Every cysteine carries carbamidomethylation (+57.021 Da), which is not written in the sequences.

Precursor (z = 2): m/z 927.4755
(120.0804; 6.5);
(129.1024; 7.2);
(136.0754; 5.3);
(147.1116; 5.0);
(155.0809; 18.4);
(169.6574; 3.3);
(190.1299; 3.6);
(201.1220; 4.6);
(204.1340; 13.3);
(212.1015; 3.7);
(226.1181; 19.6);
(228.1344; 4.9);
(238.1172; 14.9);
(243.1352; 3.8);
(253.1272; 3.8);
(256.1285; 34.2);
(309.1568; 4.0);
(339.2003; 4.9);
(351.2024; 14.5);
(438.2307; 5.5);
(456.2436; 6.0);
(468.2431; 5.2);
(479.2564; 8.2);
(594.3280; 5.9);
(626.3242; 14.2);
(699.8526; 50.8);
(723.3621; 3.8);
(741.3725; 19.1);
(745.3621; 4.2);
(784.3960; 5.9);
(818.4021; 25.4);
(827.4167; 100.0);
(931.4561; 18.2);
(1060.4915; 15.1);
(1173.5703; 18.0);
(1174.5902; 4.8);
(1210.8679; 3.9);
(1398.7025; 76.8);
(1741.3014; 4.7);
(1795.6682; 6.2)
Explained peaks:
147.1116,y1
204.1340,y2
351.2024,y3
479.2564,y5
626.3242,y6
784.3960,y8
931.4561,y9
1060.4915,y10
1173.5703,y11
1398.7025,y13
699.8526,y13^2+
827.4167,y16^2+
201.1220,b2
456.2436,b5
129.1024,y1-18
741.3725,y14-18^2+
818.4021,y16-18^2+
438.2307,b5-18
155.0809,int(PG)
226.1181,int(PQ)
238.1172,int(PGT-18)
256.1285,int(PGT)
339.2003,int(PQL)
468.2431,int(PQLE)
120.0804,immonium F
Peptide: LSPGTPQLEFSAFGAFGK
Estimated confidence: 99%
PTMs: none
Elemental formula: C87H128N20O25
Calculated mass: 1852.9359 Da
Intensity explained: 89%
Measured neutral mass: 1852.936 Da
Order not fixed by the main ion series: L1-S2, P3-T5, P6-Q7, S11-A12, G14-A15

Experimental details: Species sampled: Homo sapiens. Experimental condition: fraction: 07. Precursors were fragmented using HCD.